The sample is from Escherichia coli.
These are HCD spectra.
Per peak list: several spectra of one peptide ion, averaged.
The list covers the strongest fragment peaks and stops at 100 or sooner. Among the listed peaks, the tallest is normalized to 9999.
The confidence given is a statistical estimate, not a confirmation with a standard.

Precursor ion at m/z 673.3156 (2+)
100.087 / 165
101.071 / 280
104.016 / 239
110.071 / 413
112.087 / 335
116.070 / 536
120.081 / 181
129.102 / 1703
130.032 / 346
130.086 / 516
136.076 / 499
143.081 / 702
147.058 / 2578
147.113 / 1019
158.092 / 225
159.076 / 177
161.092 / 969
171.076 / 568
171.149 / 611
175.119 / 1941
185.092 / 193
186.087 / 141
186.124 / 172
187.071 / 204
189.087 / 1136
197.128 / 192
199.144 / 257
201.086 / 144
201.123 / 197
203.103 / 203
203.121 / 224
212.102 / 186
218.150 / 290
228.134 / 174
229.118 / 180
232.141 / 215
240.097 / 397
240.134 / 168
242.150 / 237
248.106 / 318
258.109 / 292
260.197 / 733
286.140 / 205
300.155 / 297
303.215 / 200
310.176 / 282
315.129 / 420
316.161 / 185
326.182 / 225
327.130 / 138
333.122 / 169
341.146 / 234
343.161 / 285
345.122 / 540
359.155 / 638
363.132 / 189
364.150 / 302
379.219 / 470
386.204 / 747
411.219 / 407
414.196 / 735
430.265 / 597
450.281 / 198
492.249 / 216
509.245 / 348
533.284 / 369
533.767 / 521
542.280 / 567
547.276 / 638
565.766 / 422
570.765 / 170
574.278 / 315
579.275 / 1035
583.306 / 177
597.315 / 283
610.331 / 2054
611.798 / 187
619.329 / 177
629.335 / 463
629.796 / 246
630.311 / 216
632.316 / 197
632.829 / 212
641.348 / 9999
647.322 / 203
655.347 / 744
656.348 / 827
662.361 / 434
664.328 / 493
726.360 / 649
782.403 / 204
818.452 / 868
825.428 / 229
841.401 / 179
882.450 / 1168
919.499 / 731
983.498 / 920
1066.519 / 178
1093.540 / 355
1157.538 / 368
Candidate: STC[Propionamide]TGVEM[Oxidation]FRK
Est. probability: 99%
Modified residues: propionamide on C3 and oxidation on M8
Chemical formula: C55H92N16O19S2
Calculated mass: 1344.6166 Da
Cleavages seen: 10 of 10
Residues whose order the peaks leave open: none
Annotation: 129.102: y1-H2O | 882.450: y7 | 189.087: b2 | 579.275: y9++ | 147.113: y1 | 161.092: a2 | 983.498: y8 | 818.452: y7-CH4SO | 919.499: y8-CH4SO | 726.360: y5 | 547.276: y9-CH4SO++ | 171.076: b2-H2O | 345.122: b3-H2O | 130.086: y1-NH3 | 662.361: y5-CH4SO | 1157.538: y9 | 1093.540: y9-CH4SO | 112.087: imm R-NH3 | 597.315: y4 | 629.796: y10++ | 825.428: y6 | 492.249: y8++ | 286.140: int. GVE | 303.215: y2 | 450.281: y3 | 363.132: b3 | 120.081: imm F | 570.765: y9-NH3++ | 333.122: int. C[Propionamide]TG